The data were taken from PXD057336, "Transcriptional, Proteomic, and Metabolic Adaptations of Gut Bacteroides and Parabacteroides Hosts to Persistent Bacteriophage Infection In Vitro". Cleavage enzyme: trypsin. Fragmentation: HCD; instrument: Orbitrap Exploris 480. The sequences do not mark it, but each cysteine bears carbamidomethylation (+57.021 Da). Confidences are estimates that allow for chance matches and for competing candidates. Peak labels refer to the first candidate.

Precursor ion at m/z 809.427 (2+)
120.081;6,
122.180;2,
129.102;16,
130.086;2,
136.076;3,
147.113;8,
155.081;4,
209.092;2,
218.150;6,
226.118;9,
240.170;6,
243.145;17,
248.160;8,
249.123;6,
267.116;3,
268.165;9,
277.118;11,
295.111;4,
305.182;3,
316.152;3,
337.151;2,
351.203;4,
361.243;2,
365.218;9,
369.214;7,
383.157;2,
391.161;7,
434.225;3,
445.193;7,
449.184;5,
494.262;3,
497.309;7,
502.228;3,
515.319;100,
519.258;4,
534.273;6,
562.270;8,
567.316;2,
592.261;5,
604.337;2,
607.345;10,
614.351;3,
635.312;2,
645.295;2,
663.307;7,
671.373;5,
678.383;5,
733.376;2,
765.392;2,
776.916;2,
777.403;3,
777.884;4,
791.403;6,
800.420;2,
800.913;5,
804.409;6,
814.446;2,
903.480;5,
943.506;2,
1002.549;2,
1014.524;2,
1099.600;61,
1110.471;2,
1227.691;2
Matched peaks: y1 +K (147.11) | y2 +A (218.15) | y3 +S (305.18) | y4 +E (434.23) | y7 +EAV (733.38) | y8 +A (804.41) | y9 +V (903.48) | y10 +V (1002.55) | y11 +P (1099.60) | y12 +K (1227.69) | y12^2+ (614.35) | y13^2+ +N (671.37) | b2 +FE (277.12) | b3 +N (391.16) | b4 +K (519.26) | b7 +PVV (814.45) | b9 +AE (1014.52) | y1-H2O (129.10) | y1-NH3 (130.09) | b4-NH3 (502.23) | a2 (249.12) | p-H2O^2+ (800.42) | p-NH3^2+ (800.91) | internal-VES (316.15) | internal-PVVAEA (567.32) | imm(F) (120.08)
Proposed sequence: FENKPVVAEAVESAK [99%]
Mods: none; Molecular formula: C72H116N18O24; Bonds covered: 12 of 14; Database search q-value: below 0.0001; Residues the ladder does not order: F1-E2, A10-V11